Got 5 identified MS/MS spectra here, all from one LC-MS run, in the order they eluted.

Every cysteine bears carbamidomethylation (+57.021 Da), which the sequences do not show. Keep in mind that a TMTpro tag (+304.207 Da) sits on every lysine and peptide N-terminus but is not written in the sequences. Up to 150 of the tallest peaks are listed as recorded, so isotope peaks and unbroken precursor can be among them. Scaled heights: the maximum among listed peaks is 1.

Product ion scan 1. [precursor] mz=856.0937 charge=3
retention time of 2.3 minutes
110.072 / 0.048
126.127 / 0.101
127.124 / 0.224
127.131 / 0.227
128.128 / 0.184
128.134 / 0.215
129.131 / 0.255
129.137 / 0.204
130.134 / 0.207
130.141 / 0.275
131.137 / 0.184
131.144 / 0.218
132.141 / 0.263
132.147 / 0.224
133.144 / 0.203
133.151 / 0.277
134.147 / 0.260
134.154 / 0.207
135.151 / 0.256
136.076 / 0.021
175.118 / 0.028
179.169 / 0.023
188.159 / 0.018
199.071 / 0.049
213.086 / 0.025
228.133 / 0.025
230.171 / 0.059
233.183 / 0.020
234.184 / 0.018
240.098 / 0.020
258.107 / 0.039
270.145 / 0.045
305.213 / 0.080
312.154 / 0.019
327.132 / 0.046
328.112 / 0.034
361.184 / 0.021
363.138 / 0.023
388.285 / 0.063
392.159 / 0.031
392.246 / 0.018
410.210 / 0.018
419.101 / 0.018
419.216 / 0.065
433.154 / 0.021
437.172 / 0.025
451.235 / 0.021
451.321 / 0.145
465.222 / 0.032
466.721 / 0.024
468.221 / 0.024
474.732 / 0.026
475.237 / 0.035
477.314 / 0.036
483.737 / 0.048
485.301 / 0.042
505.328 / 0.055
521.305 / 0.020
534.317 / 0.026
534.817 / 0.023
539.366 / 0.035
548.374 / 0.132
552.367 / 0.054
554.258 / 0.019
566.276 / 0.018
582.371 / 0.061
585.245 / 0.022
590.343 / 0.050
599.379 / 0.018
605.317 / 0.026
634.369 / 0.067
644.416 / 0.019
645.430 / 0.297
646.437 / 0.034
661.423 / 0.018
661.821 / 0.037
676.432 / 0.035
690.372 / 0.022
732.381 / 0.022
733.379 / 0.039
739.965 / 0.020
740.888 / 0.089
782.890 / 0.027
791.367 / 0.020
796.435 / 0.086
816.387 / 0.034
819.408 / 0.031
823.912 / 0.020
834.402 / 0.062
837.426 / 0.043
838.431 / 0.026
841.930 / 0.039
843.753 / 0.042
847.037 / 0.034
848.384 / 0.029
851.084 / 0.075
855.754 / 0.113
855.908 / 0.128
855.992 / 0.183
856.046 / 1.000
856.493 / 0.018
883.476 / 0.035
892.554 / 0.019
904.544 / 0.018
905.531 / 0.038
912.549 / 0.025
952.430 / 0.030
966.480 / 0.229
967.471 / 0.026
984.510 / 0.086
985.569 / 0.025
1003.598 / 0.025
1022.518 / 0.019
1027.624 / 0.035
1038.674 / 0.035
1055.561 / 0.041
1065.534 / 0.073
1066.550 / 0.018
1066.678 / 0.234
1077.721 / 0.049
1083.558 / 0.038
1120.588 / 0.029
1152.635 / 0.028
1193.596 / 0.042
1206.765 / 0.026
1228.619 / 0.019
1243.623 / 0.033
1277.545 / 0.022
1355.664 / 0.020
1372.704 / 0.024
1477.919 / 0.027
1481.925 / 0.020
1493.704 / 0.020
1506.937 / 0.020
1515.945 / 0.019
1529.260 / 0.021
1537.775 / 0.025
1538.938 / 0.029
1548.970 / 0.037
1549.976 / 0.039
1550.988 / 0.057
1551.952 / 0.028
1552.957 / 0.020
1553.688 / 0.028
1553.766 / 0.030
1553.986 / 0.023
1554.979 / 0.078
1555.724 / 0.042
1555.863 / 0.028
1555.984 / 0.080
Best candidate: TQTDSEVQESTATSDETK as its M+1 isotope
Confidence in the match: near certain, 99%
Bonds covered: 12 of 17
From protein: Ankyrin-2 (ANK2, Q01484)
Residues: 2363-2380
Peaks accounted for: 126.127 reporter ion, 127.124 reporter ion, 127.131 reporter ion, 128.128 reporter ion, 128.134 reporter ion, 129.131 reporter ion, 129.137 reporter ion, 130.134 reporter ion, 130.141 reporter ion, 131.137 reporter ion, 131.144 reporter ion, 132.141 reporter ion, 132.147 reporter ion, 133.144 reporter ion, 133.151 reporter ion, 134.147 reporter ion, 134.154 reporter ion, 135.151 reporter ion, 305.213 cleaved tag, 433.154 internal-TDSE, 451.321 y1, 534.317 b2, 552.367 y2, 732.381 b4-H2O, 733.379 b4-NH3, 796.435 y4, 819.408 b5-H2O, 837.426 b5, 838.431 b5 13C, 855.754 p+++, 883.476 y5, 966.480 b6, 967.471 y6-NH3, 984.510 y6, 1055.561 y7, 1065.534 b7, 1193.596 b8, 1243.623 y9, 1355.664 y10-NH3, 1372.704 y10, 1493.704 b11-NH3

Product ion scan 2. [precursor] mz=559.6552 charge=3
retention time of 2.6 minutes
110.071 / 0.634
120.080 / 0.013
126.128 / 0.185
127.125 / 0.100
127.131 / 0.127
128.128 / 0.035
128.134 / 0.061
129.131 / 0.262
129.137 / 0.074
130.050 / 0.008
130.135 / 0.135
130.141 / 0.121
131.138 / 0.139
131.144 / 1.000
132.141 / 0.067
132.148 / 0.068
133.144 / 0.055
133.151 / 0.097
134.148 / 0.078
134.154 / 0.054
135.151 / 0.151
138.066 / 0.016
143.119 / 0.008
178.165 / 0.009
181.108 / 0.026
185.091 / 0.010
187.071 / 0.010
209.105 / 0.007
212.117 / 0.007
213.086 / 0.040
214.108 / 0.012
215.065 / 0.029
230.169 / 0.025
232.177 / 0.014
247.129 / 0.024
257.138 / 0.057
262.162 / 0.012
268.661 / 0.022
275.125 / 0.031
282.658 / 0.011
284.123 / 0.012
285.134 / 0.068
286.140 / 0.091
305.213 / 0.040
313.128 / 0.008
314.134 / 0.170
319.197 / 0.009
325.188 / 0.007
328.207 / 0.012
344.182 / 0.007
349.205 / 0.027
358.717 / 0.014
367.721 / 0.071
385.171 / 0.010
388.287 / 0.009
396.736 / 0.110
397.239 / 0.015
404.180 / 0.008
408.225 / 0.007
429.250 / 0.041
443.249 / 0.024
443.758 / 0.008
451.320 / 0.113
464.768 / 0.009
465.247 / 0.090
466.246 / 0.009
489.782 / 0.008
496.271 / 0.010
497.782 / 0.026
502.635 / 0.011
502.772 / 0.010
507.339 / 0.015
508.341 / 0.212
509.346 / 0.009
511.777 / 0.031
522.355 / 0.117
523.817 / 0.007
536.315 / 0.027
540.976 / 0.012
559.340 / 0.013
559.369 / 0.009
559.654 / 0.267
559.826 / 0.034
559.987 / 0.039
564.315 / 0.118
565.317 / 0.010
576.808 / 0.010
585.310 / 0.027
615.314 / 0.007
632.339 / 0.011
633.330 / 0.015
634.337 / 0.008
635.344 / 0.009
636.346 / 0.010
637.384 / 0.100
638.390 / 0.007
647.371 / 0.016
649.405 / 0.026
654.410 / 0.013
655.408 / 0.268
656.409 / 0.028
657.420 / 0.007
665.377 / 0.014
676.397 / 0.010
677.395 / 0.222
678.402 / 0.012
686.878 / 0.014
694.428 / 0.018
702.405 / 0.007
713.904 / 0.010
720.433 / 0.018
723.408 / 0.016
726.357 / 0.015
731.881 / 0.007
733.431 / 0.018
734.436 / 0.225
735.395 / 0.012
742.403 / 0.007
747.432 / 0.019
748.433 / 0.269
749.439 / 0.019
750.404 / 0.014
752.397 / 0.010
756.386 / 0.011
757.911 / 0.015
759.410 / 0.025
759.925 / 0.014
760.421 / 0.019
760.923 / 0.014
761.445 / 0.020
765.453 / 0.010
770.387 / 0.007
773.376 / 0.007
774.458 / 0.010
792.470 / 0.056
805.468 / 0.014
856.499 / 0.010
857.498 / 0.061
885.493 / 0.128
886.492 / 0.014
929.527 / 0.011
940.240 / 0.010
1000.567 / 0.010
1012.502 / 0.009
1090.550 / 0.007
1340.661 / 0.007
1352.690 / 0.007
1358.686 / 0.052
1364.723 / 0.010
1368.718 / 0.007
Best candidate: CVLAHHFGK
Confidence in the match: near certain, 99%
Bonds covered: 8 of 8
From protein: Hemoglobin subunit beta (HBB, P68871)
Residues: 113-121
Peaks accounted for: 110.071 immonium H, 120.080 immonium F, 126.128 reporter ion, 127.125 reporter ion, 127.131 reporter ion, 128.128 reporter ion, 128.134 reporter ion, 129.131 reporter ion, 129.137 reporter ion, 130.135 reporter ion, 130.141 reporter ion, 131.138 reporter ion, 131.144 reporter ion, 132.141 reporter ion, 132.148 reporter ion, 133.144 reporter ion, 133.151 reporter ion, 134.148 reporter ion, 134.154 reporter ion, 135.151 reporter ion, 181.108 internal-AH-CO, 209.105 internal-AH, 247.129 internal-HH-CO, 257.138 internal-HF-CO, 275.125 internal-HH, 285.134 internal-HF, 305.213 cleaved tag, 328.207 y3++, 396.736 y4++, 397.239 y4++ 13C, 443.249 b5++, 451.320 y1, 465.247 b1, 466.246 b1 13C, 502.772 b6-H2O++, 508.341 y2, 509.346 y2 13C, 511.777 b6++, 536.315 a2, 559.654 p+++, 559.987 p+++ 13C, 564.315 b2, 565.317 b2 13C, 585.310 b7++, 649.405 a3, 655.408 y3, 656.409 y3 13C, 677.395 b3, 678.402 b3 13C, 748.433 b4, 749.439 b4 13C, 774.458 y4-H2O, 792.470 y4, 857.498 a5, 885.493 b5, 886.492 b5 13C, 929.527 y5, 1000.567 y6

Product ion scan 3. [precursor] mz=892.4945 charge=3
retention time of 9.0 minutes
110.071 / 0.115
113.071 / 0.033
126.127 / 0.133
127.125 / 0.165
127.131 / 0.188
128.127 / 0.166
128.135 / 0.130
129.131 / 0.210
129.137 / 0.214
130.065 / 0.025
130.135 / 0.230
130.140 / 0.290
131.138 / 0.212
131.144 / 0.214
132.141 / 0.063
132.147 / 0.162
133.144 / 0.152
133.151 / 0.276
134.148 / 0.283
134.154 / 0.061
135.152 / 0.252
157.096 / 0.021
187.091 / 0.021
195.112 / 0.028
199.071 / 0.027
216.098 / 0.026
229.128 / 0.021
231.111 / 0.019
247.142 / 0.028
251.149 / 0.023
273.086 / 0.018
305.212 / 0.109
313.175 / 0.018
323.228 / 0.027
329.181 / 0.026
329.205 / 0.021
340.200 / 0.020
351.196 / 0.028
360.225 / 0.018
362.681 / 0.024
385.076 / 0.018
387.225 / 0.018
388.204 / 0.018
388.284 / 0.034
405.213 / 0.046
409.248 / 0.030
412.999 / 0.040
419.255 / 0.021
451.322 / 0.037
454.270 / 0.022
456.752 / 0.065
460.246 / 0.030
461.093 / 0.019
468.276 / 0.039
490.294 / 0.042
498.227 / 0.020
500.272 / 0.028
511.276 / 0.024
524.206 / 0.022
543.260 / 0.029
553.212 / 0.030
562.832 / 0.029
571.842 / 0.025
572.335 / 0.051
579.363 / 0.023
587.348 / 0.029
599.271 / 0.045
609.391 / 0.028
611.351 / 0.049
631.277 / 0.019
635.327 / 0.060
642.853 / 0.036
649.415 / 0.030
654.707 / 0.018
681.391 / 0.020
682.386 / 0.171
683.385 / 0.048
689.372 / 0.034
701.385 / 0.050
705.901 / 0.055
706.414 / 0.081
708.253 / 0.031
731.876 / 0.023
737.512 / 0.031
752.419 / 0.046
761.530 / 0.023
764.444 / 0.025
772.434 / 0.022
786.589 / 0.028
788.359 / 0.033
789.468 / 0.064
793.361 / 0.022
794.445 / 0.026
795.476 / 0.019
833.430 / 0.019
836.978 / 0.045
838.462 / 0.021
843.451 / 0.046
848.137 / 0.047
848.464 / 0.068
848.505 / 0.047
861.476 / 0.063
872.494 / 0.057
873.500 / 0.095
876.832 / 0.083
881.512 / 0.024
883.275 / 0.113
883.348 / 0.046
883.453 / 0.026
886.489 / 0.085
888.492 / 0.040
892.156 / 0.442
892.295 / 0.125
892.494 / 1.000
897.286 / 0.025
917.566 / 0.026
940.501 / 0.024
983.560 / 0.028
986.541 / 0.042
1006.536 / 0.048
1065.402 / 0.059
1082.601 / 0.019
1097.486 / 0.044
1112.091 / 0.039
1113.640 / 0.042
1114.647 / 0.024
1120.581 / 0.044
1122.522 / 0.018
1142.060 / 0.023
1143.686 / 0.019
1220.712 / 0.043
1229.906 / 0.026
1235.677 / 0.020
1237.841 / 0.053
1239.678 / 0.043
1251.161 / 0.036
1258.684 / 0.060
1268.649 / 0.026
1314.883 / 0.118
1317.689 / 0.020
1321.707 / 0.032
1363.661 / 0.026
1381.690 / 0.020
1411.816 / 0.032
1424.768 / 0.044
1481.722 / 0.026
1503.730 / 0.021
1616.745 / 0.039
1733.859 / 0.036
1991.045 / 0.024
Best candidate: ANPNARALN[+0.9840]GFTPLHIACK as its M+1 isotope
Confidence in the match: very likely, 90%
Bonds covered: 11 of 18
From protein: Ankyrin-2 (ANK2, Q01484)
Residues: 389-407
Peaks accounted for: 110.071 immonium H, 126.127 reporter ion, 127.125 reporter ion, 127.131 reporter ion, 128.127 reporter ion, 128.135 reporter ion, 129.131 reporter ion, 129.137 reporter ion, 130.135 reporter ion, 130.140 reporter ion, 131.138 reporter ion, 131.144 reporter ion, 132.141 reporter ion, 132.147 reporter ion, 133.144 reporter ion, 133.151 reporter ion, 134.148 reporter ion, 134.154 reporter ion, 135.152 reporter ion, 451.322 y1, 490.294 b2, 571.842 y7++, 587.348 b3, 611.351 y2, 642.853 b10++, 682.386 y3, 683.385 y3 13C, 701.385 b4, 772.434 b5, 795.476 y4, 838.462 y12++, 886.489 p-NH3+++, 940.501 b15++

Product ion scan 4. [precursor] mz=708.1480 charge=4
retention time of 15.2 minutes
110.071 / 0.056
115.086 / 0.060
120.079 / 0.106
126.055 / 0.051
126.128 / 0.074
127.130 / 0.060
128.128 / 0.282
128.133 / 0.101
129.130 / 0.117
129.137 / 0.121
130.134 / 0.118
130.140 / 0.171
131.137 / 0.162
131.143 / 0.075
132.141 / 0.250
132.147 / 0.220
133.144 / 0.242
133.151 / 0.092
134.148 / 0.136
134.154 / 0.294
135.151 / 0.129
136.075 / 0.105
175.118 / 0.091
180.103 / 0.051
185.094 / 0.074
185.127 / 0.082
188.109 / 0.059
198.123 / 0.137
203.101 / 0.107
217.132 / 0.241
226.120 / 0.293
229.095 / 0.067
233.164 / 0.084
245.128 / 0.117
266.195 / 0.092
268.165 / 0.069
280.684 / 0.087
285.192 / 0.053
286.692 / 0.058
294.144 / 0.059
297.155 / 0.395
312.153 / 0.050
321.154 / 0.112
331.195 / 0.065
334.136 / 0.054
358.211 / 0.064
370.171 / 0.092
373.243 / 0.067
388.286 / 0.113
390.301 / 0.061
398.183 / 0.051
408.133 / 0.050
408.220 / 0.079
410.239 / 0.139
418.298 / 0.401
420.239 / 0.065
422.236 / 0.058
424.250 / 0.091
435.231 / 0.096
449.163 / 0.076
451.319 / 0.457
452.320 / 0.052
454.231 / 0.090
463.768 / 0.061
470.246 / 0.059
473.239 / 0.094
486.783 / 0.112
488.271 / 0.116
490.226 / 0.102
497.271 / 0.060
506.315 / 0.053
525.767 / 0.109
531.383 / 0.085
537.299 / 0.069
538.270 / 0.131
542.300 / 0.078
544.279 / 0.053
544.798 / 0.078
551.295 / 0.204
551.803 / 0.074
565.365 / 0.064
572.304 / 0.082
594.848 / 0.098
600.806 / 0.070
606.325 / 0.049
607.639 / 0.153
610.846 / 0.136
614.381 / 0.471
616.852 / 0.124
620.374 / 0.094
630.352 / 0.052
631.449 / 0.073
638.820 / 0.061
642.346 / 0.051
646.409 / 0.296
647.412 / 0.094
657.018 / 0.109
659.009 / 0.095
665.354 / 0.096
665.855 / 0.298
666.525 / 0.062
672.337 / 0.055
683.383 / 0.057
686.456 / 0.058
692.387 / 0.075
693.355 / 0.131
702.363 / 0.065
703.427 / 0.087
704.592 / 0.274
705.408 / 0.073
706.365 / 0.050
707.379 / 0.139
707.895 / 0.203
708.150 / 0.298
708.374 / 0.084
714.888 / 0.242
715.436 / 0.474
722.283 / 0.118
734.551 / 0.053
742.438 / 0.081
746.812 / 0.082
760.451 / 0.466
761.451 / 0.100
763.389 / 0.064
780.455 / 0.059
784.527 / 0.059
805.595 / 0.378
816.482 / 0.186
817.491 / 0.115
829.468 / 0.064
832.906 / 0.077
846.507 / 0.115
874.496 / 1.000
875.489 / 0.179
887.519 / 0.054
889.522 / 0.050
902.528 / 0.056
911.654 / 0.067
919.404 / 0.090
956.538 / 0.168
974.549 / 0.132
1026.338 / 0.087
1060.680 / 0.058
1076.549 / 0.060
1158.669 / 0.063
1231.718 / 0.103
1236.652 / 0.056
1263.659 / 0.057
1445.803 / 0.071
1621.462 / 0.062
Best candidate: ILDGGNPFLDVPQALSATTYK as its M+1 isotope
Confidence in the match: near certain, 99%
Bonds covered: 15 of 20
From protein: PH and SEC7 domain-containing protein 2 (PSD2, Q9BQI7)
Residues: 495-515
Peaks accounted for: 120.079 immonium F, 126.128 reporter ion, 127.130 reporter ion, 128.128 reporter ion, 128.133 reporter ion, 129.130 reporter ion, 129.137 reporter ion, 130.134 reporter ion, 130.140 reporter ion, 131.137 reporter ion, 131.143 reporter ion, 132.141 reporter ion, 132.147 reporter ion, 133.144 reporter ion, 133.151 reporter ion, 134.148 reporter ion, 134.154 reporter ion, 135.151 reporter ion, 136.075 immonium Y, 229.095 internal-GGN, 297.155 internal-PQA, 312.153 internal-DVP, 358.211 internal-PFL, 390.301 a1, 410.239 internal-PQAL, 418.298 b1, 451.319 y1, 452.320 y1 13C, 473.239 internal-PFLD, 497.271 internal-PQALS, 531.383 b2, 572.304 internal-PFLDV, 614.381 y2, 646.409 b3, 647.412 b3 13C, 683.383 y10-H2O++, 692.387 y10++, 703.427 b4, 707.895 p++++, 708.150 p++++ 13C, 715.436 y3, 742.438 b5-H2O, 760.451 b5, 761.451 b5 13C, 816.482 y4, 817.491 y4 13C, 874.496 b6, 887.519 y5, 956.538 y6-H2O, 974.549 y6, 1158.669 y8, 1231.718 b9, 1445.803 b11

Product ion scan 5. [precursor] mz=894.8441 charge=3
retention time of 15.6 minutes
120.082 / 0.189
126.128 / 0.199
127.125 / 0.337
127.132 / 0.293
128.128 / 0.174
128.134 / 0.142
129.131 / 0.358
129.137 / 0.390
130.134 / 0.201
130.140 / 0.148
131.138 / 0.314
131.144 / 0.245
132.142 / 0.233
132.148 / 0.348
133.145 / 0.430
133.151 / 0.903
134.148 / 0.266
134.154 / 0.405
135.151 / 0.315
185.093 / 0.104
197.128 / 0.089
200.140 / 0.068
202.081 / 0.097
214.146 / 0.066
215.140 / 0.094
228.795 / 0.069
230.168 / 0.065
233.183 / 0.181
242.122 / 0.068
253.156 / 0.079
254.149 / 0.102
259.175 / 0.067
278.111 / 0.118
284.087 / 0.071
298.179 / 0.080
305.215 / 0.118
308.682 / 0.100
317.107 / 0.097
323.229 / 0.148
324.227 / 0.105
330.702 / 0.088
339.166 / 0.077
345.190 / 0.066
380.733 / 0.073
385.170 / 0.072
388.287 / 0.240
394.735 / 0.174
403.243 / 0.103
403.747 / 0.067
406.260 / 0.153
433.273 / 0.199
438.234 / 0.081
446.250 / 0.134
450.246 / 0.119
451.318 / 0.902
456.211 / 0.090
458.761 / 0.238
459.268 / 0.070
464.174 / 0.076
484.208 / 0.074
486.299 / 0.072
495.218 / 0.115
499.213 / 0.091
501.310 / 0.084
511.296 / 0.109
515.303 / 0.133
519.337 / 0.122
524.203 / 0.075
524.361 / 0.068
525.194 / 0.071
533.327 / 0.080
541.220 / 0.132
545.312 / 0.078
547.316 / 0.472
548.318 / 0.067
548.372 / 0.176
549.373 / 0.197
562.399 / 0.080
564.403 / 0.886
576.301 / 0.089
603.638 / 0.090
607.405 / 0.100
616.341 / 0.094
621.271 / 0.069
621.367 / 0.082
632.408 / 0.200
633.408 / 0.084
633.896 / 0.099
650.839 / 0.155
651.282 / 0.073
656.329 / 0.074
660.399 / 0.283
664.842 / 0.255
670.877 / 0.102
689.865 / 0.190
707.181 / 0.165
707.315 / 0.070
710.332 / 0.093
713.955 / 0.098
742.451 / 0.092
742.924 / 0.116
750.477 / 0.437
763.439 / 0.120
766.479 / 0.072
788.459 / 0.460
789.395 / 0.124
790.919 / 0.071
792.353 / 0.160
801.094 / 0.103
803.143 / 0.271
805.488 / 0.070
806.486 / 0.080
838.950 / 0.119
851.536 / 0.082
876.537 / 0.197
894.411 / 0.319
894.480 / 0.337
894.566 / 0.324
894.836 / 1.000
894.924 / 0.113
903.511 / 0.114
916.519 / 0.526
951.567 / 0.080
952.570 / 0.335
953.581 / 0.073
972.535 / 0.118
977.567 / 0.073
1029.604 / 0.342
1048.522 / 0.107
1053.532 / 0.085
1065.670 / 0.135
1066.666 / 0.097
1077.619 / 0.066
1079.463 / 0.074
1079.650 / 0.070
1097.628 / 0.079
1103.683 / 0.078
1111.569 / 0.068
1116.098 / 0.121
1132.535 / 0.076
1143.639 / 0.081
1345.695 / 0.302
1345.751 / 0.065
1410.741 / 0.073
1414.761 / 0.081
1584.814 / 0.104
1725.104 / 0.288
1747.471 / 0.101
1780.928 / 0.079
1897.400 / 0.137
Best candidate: QNLQQLNSDISAITTWLK as its M+1 isotope
Confidence in the match: near certain, 99%
Bonds covered: 14 of 17
From protein: Nesprin-2 (SYNE2, Q8WXH0)
Residues: 6551-6568
Peaks accounted for: 126.128 reporter ion, 127.125 reporter ion, 127.132 reporter ion, 128.128 reporter ion, 128.134 reporter ion, 129.131 reporter ion, 129.137 reporter ion, 130.134 reporter ion, 130.140 reporter ion, 131.138 reporter ion, 131.144 reporter ion, 132.142 reporter ion, 132.148 reporter ion, 133.145 reporter ion, 133.151 reporter ion, 134.148 reporter ion, 134.154 reporter ion, 135.151 reporter ion, 305.215 cleaved tag, 317.107 internal-NSD, 433.273 b1, 451.318 y1, 533.327 y6++, 547.316 b2, 548.318 b2 13C, 564.403 y2, 632.408 a3, 633.408 a3 13C, 660.399 b3, 750.477 y3, 788.459 b4, 851.536 y4, 916.519 b5, 952.570 y5, 953.581 y5 13C, 1029.604 b6, 1065.670 y6, 1066.666 y6 13C, 1116.098 y17-H2O++, 1143.639 b7, 1345.695 b9

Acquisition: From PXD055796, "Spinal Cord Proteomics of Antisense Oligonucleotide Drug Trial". Derived from Homo sapiens. Sample conditions: run type: fraction series; material: spinal cord tissue; extract: high-pH reversed-phase peptide fraction; fraction: 23. Digestion: trypsin. Instrument and fragmentation method: Orbitrap Astral, HCD.